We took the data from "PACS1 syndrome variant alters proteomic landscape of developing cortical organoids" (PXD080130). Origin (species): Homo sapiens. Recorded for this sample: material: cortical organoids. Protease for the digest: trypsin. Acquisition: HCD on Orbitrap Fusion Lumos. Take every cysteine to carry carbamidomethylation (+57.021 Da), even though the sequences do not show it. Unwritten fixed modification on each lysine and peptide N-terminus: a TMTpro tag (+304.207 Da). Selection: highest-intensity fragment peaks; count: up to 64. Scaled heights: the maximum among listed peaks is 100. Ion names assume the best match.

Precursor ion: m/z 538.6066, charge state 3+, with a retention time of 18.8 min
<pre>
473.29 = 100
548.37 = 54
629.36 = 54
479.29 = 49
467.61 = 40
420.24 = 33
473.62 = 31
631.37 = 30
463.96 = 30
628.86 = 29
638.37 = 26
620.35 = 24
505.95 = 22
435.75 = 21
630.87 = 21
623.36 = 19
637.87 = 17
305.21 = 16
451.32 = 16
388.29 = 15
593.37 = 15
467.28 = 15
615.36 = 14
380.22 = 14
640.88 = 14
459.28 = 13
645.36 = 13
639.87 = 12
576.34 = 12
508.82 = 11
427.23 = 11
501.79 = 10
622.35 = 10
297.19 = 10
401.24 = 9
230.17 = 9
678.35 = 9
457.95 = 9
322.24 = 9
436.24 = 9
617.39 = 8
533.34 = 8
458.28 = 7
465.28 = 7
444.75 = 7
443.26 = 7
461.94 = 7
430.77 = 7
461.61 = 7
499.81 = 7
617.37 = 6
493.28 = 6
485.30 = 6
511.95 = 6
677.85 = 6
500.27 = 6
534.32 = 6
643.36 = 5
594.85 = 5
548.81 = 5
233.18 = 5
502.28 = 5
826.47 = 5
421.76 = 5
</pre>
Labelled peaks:
  451.32 y1
  548.37 y2
  436.24 y4^2
  420.24 b1
  576.34 b2
  617.39 y3-H3PO4
  427.23 y4-H2O^2
  645.36 b3-H3PO4
  401.24 b4-H3PO4^2
  505.95 precursor-H3PO4^3
  305.21 tag ion
Best match: DRS(+79.97)RS(+79.97)PK
Confidence in the match: 99%
Modifications: phosphorylation on S3 and phosphorylation on S5 | Elemental formula: C49[13C]14H112N16[15N]4O24P2 | Precursor mass error: -0.3 ppm | Backbone bonds with an ion: 5 of 6 | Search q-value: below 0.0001 | Protein's organism: Homo sapiens | Measured neutral mass: 1612.798 Da | Order taken from the database: R4-S5